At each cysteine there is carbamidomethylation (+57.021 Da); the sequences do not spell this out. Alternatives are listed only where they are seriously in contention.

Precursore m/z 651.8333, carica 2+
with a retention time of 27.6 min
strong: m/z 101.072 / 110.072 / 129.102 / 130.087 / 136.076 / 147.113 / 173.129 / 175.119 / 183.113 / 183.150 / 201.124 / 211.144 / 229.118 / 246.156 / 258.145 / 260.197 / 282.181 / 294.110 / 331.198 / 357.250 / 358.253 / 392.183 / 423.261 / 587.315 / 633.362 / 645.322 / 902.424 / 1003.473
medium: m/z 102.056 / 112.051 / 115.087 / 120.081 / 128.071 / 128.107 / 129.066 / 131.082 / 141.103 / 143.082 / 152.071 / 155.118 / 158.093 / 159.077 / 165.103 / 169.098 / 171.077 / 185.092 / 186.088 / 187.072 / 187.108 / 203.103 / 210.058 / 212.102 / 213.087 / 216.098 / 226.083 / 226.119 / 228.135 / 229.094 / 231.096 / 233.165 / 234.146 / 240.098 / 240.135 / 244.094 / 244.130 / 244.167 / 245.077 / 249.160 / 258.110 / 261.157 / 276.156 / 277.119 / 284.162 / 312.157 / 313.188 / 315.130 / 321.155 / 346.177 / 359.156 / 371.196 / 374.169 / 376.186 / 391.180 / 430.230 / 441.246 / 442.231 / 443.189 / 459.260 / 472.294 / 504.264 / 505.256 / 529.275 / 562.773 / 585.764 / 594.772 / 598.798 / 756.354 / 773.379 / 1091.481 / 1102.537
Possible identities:
- VTVTEQGEQPSK	confident
Modified residues: none | Molecular formula: C54H91N15O22 | Theoretical neutral mass: 1301.6463 Da | Precursor error: +4.4 ppm | Bonds covered: 9 of 11 | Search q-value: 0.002 | Source protein: Muscle M-line assembly protein unc-89 (unc-89, O01761) | Residues: 5159-5170 | Species: Caenorhabditis elegans | Measured neutral mass: 1301.652 Da | Order not shown by the fragments: V1-T2, G7-E8
Fragment assignments: 101.07 is imm Q, 102.06 is imm E, 129.10 is y1-H2O, 130.09 is y1-NH3, 147.11 is y1, 173.13 is a2, 183.11 is b2-H2O, 201.12 is b2, 234.15 is y2, 282.18 is b3-H2O, 313.19 is y3-H2O, 315.13 is int EQG, 331.20 is y3, 359.16 is int TEQ, 441.25 is y4-H2O, 442.23 is y4-NH3, 443.19 is int QGEQ, 459.26 is y4, 645.32 is y6, 756.35 is y7-NH3, 773.38 is y7, 902.42 is y8, 1003.47 is y9, 1102.54 is y10

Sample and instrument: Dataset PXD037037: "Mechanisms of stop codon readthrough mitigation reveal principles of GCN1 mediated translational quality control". Species listed for the study: Caenorhabditis elegans and Homo sapiens. Protease: trypsin. The instrument in this experiment was Q Exactive HF; ions were fragmented by HCD.